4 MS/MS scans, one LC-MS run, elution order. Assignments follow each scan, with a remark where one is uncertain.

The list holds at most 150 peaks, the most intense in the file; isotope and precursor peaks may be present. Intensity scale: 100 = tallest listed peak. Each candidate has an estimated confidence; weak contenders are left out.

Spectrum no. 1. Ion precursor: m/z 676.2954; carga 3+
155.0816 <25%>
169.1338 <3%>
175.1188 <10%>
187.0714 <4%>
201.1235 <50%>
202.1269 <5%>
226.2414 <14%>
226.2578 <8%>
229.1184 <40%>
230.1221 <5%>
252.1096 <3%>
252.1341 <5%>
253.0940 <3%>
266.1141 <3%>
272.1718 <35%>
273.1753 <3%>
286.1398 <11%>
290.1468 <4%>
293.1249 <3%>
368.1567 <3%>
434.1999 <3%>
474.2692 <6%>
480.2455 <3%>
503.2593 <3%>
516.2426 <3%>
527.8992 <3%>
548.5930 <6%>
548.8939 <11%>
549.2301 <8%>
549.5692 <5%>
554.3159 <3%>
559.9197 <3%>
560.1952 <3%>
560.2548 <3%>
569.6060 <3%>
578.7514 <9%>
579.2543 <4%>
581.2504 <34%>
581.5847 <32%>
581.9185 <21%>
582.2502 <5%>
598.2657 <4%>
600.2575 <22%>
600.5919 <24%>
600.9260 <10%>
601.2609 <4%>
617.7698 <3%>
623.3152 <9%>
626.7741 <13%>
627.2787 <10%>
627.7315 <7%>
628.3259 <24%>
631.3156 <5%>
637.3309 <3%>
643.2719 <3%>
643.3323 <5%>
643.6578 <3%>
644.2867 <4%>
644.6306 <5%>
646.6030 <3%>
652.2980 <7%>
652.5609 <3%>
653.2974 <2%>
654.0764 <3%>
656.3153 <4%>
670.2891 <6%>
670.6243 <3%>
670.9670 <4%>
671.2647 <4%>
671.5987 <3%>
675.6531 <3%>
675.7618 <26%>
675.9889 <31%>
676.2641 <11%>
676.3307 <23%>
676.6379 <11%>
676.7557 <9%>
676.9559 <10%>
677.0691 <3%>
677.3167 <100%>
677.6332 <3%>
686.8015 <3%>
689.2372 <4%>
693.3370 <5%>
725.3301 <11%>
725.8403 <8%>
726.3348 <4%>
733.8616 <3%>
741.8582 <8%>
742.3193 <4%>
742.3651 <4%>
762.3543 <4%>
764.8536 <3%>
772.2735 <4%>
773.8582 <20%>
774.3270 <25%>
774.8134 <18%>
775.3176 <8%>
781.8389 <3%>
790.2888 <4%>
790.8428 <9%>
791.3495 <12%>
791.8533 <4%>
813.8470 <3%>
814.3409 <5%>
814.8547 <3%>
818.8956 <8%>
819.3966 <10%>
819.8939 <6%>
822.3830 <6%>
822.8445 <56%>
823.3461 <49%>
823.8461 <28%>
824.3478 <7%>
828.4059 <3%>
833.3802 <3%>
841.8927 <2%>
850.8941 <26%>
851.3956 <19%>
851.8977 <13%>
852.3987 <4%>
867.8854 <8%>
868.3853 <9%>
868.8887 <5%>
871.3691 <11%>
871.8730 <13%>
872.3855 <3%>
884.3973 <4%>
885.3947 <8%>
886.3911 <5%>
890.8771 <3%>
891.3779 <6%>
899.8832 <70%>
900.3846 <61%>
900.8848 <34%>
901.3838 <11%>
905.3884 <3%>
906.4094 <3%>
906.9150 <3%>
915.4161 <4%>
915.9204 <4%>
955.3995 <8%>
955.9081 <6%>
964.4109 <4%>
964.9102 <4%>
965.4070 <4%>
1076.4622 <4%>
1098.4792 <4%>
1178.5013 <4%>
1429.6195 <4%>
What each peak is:
155.08,int(GP)
175.12,y_1
187.07,int(EG)
201.12,a_2
202.13,a_2 M+1
229.12,b_2
230.12,b_2 M+1
252.13,int(GPP)
272.17,y_2
273.18,y_2 M+1
286.14,b_3
480.25,b_5
554.32,y_5-H3PO4
581.25,y_15³⁺
581.58,y_15³⁺ M+1
581.92,y_15³⁺ M+2
582.25,y_15³⁺ M+3
600.26,y_16³⁺
600.59,y_16³⁺ M+1
600.93,y_16³⁺ M+2
601.26,y_16³⁺ M+3
643.27,y_17³⁺
652.30,y_5
653.30,y_5 M+1
670.29,precursor-H2O³⁺
670.62,precursor-H2O³⁺ M+1
725.33,y_13-H3PO4²⁺
742.32,y_13-CH4SO²⁺
773.86,y_14-H3PO4²⁺
774.33,y_13²⁺
790.84,y_14-CH4SO²⁺
791.35,y_14-CH4SO²⁺ M+1
791.85,y_14-CH4SO²⁺ M+2
813.85,y_14-H2O²⁺
814.34,y_14-NH3²⁺
822.38,y_15-H3PO4²⁺
822.84,y_14²⁺
823.35,y_14²⁺ M+1
823.85,y_14²⁺ M+2
824.35,y_14²⁺ M+3
850.89,y_16-H3PO4²⁺
851.40,y_16-H3PO4²⁺ M+1
851.90,y_16-H3PO4²⁺ M+2
852.40,y_16-H3PO4²⁺ M+3
867.89,y_16-CH4SO²⁺
868.39,y_16-CH4SO²⁺ M+1
868.89,y_16-CH4SO²⁺ M+2
871.37,y_15²⁺
871.87,y_15²⁺ M+1
890.88,y_16-H2O²⁺
891.38,y_16-NH3²⁺
899.88,y_16²⁺
900.38,y_16²⁺ M+1
900.88,y_16²⁺ M+2
901.38,y_16²⁺ M+3
915.42,y_17-H3PO4²⁺
915.92,y_17-H3PO4²⁺ M+1
955.40,y_17-H2O²⁺
955.91,y_17-H2O²⁺ M+1
964.41,y_17²⁺
964.91,y_17²⁺ M+1
965.41,y_17²⁺ M+2
Candidates, best first:
  VEGPPPSYM[Oxidation]QASDGRS[Phospho]PR (good)

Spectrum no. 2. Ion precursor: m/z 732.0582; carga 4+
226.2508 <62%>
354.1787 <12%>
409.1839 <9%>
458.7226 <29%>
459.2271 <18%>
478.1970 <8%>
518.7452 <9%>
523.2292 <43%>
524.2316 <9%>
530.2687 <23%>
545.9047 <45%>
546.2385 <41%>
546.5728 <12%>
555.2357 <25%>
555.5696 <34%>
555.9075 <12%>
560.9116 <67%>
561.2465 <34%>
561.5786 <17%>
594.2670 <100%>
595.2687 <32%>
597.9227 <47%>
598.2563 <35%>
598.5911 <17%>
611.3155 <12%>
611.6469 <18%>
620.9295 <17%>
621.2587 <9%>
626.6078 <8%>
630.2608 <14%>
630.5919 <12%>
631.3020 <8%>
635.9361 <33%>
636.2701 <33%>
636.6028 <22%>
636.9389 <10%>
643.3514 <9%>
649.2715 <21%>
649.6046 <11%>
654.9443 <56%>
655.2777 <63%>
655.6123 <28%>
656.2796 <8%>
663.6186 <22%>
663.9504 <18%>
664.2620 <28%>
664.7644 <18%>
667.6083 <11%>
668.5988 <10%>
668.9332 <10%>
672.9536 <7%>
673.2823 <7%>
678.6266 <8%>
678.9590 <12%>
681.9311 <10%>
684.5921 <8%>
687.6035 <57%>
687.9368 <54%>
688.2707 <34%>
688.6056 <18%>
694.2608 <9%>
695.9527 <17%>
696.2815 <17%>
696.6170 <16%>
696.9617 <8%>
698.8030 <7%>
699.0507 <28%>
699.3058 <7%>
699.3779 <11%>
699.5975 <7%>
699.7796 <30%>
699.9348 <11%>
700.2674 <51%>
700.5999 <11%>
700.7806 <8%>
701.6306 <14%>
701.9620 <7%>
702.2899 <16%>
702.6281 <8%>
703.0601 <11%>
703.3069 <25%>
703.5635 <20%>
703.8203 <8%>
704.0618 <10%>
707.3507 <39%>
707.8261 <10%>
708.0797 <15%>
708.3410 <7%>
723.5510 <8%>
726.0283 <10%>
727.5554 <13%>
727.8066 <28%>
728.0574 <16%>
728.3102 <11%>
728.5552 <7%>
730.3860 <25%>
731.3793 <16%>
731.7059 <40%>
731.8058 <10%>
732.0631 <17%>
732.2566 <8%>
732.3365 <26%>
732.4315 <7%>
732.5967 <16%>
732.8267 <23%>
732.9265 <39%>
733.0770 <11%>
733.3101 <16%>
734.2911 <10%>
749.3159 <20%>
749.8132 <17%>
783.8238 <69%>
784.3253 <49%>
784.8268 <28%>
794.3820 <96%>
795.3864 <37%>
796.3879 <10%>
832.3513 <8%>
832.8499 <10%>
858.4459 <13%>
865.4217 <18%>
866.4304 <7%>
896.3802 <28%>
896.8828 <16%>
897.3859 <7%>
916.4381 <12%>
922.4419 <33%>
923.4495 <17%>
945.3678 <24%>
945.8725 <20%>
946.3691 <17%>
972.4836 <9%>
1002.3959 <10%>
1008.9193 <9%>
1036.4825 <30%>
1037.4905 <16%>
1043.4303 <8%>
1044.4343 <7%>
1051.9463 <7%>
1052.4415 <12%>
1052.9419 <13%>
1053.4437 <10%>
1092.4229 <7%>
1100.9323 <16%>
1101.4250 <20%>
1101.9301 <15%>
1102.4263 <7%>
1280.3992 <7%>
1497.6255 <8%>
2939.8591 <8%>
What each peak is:
354.18,y_6²⁺
409.18,y_3
478.20,b_8²⁺
518.75,y_10²⁺
523.23,y_4
524.23,y_4 M+1
530.27,y_5-CH4SO
594.27,y_5
595.27,y_5 M+1
631.30,y_12²⁺
643.35,y_6-CH4SO
664.26,b_11²⁺
664.76,b_11²⁺ M+1
668.60,b_17³⁺
668.93,b_17³⁺ M+1
687.60,b_18³⁺
687.94,b_18³⁺ M+1
688.27,b_18³⁺ M+2
688.61,b_18³⁺ M+3
699.78,b_12²⁺
707.35,y_6
727.56,precursor-H2O⁴⁺
727.81,precursor-NH3⁴⁺
728.06,precursor-NH3⁴⁺ M+1
728.31,precursor-NH3⁴⁺ M+2
728.56,precursor-NH3⁴⁺ M+3
730.39,y_7-CH4SO
732.06,precursor⁴⁺
749.32,b_13²⁺
749.81,b_13²⁺ M+1
783.82,b_14-H3PO4²⁺
784.33,b_14-H3PO4²⁺ M+1
784.83,b_14-H3PO4²⁺ M+2
794.38,y_7
795.39,y_7 M+1
796.39,y_7 M+2
832.35,b_15-H3PO4²⁺
832.85,b_15-H3PO4²⁺ M+1
858.45,y_9-CH4SO
865.42,y_8
866.43,y_8 M+1
896.38,b_16-H3PO4²⁺
896.88,b_16-H3PO4²⁺ M+1
897.39,b_16-H3PO4²⁺ M+2
922.44,y_9
923.45,y_9 M+1
945.37,b_16²⁺
945.87,b_16²⁺ M+1
946.37,b_16²⁺ M+2
972.48,y_10-CH4SO
1002.40,b_17²⁺
1036.48,y_10
1037.49,y_10 M+1
1043.43,y_19²⁺
1100.93,b_20-H2O²⁺
1101.43,b_20-H2O²⁺ M+1
1101.93,b_20-H2O²⁺ M+2
1102.43,b_20-H2O²⁺ M+3
1497.63,b_13
Candidates, best first:
  STNHDREDQEDAVS[Phospho]PQNGASIANSM[Oxidation]R (firm)

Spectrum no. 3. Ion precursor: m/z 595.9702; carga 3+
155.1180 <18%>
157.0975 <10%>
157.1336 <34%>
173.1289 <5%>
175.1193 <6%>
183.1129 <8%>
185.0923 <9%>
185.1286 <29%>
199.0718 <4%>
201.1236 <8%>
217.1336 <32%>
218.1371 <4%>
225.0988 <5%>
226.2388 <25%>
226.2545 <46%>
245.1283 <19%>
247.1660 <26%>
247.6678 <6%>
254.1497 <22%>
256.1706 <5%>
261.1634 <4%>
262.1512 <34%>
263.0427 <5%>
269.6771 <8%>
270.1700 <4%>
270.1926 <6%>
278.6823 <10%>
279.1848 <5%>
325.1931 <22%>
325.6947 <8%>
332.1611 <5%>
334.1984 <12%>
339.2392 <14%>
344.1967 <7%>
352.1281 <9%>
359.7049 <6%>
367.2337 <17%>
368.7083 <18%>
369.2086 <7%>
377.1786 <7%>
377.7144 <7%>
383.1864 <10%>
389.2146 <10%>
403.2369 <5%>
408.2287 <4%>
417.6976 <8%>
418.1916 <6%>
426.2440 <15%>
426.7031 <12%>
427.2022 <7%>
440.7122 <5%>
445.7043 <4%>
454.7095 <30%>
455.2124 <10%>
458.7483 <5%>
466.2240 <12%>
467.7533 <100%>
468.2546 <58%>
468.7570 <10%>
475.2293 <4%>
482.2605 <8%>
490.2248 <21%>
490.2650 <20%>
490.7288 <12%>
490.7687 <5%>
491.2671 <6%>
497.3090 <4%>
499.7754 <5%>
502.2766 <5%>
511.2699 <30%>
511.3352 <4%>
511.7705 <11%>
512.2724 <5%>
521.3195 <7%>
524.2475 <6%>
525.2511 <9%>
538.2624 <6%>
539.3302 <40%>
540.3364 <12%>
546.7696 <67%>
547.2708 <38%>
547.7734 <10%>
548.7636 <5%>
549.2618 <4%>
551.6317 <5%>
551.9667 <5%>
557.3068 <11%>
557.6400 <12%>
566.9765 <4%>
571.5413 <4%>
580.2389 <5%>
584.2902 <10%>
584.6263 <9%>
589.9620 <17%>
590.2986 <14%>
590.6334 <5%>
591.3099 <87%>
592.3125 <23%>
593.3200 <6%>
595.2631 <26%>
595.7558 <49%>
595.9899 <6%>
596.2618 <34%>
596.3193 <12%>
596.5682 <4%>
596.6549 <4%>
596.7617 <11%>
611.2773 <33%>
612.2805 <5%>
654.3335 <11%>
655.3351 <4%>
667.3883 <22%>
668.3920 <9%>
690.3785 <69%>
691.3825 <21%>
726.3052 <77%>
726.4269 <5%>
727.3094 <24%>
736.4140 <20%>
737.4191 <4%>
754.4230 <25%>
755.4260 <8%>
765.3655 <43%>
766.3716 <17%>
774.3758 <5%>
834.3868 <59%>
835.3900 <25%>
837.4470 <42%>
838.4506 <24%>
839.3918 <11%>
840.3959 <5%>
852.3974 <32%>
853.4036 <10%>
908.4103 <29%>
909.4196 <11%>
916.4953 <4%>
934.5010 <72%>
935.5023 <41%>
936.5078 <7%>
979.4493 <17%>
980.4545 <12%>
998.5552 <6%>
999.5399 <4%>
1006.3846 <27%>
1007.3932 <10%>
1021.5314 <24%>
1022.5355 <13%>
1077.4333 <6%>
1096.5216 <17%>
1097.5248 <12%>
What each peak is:
157.10,int(SP-CO)
173.13,int(LS-CO)
183.11,int(LS-H2O)
185.09,int(SP)
201.12,int(LS)
217.13,int(PF-CO)
218.14,int(PF-CO) M+1
245.13,int(PF)
270.17,b_5-H3PO4²⁺
270.19,b_2
332.16,int(SPF)
334.20,b_6-H3PO4²⁺
344.20,int(PFV)
377.71,b_7-H3PO4²⁺
383.19,b_6²⁺
389.21,y_3
417.70,b_7-H2O²⁺
418.19,b_7-NH3²⁺
426.24,b_4-H3PO4
426.70,b_7²⁺
427.20,b_7²⁺ M+1
458.75,y_8-H2O²⁺
466.22,b_8-H2O²⁺
467.75,y_8²⁺
468.25,y_8²⁺ M+1
468.76,y_8²⁺ M+2
475.23,b_8²⁺
490.27,y_4
491.27,y_4 M+1
499.78,b_9-H3PO4²⁺
511.27,y_9²⁺
511.77,y_9²⁺ M+1
512.27,y_9²⁺ M+2
539.33,b_5-H3PO4
540.34,b_5-H3PO4 M+1
548.76,b_9²⁺
549.26,b_9²⁺ M+1
589.96,precursor-H2O³⁺
590.30,precursor-H2O³⁺ M+1
590.63,precursor-H2O³⁺ M+2
591.31,y_5
592.31,y_5 M+1
593.32,y_5 M+2
667.39,b_6-H3PO4
668.39,b_6-H3PO4 M+1
690.38,y_6
691.38,y_6 M+1
754.42,b_7-H3PO4
755.43,b_7-H3PO4 M+1
765.37,b_6
766.37,b_6 M+1
834.39,b_7-H2O
835.39,b_7-H2O M+1
837.45,y_7
838.45,y_7 M+1
852.40,b_7
853.40,b_7 M+1
916.50,y_8-H2O
934.50,y_8
935.50,y_8 M+1
936.51,y_8 M+2
1021.53,y_9
1022.54,y_9 M+1
1096.52,b_9
1097.52,b_9 M+1
Candidates, best first:
  RLSS[Phospho]LQSPFVTTNQK (fair)
  RLS[Phospho]SLQSPFVTTNQK (speculative)

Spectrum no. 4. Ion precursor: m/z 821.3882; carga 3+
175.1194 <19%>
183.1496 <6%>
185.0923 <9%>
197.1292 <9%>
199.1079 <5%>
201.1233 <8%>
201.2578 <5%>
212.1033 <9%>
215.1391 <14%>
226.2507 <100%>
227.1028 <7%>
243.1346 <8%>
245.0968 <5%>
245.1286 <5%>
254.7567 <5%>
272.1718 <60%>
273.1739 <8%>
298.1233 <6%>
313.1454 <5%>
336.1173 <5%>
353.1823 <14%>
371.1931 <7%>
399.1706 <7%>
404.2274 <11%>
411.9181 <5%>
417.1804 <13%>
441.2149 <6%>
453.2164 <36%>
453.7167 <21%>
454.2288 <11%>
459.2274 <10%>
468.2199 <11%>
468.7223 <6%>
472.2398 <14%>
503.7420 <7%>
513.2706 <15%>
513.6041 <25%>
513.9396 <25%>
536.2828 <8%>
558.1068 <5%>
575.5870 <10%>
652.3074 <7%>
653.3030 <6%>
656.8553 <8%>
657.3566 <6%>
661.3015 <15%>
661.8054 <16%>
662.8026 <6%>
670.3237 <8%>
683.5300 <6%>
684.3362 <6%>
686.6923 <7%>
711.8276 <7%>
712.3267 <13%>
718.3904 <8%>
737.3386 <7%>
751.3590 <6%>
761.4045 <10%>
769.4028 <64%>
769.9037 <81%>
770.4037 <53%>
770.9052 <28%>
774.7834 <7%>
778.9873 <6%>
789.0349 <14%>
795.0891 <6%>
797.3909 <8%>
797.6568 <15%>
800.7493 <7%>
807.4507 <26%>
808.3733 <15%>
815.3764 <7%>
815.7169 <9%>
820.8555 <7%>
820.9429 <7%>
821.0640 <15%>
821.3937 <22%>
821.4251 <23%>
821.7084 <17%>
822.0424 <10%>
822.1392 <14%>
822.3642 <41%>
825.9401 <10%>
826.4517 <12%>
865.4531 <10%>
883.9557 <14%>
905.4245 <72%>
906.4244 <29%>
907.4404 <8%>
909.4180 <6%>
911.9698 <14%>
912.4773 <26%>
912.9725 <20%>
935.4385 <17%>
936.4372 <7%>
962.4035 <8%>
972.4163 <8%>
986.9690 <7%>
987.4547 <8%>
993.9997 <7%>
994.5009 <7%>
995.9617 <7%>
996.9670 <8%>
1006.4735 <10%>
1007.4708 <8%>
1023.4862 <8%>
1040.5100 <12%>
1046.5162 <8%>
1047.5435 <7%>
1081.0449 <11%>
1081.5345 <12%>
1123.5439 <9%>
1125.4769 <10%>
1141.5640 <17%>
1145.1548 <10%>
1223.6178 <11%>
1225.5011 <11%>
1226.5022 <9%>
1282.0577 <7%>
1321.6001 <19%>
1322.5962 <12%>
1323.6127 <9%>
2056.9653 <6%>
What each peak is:
175.12,y_1
212.10,int(PGG)
215.14,a_2
243.13,b_2
272.17,y_2
273.17,y_2 M+1
353.18,b_3-H2O
371.19,b_3
404.23,y_9-H3PO4²⁺
417.18,int(TPSM)
453.22,y_9²⁺
453.72,y_9²⁺ M+1
454.23,b_4-H2O
459.23,int(PM[Oxidation]LT)
472.24,b_4
503.74,y_10²⁺
661.30,y_13²⁺
661.81,y_13²⁺ M+1
670.32,int(PNPM[Oxidation]LT)
711.83,y_14²⁺
807.45,y_9-H3PO4
808.37,y_8
821.39,precursor³⁺
905.42,y_9
906.42,y_9 M+1
909.42,b_8-H2O
987.45,y_19-NH3²⁺
995.96,y_19²⁺
1006.47,y_10
1007.47,y_10 M+1
1023.49,b_9-NH3
1040.51,b_9
1123.54,b_10-H2O
1141.56,b_10
1223.62,y_13-H3PO4
1321.60,y_13
1322.60,y_13 M+1
Candidates, best first:
  EIQTPNPM[Oxidation]LTPSMTPGGAGLT[Phospho]PR (firm)

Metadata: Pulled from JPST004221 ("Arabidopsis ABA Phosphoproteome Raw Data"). The sample originates from Arabidopsis thaliana. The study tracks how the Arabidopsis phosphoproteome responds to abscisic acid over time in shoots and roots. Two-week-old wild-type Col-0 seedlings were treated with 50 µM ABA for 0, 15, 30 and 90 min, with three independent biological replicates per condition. Conditions of this sample: strain: Col-0; genotype: wild type; material: shoot; treatment: abscisic acid (ABA); dose: 50 µM; time: 90 min; extract: phosphopeptide enrichment (HAMMOC). The digestion used trypsin. Instrument = Q Exactive; fragmentation = HCD.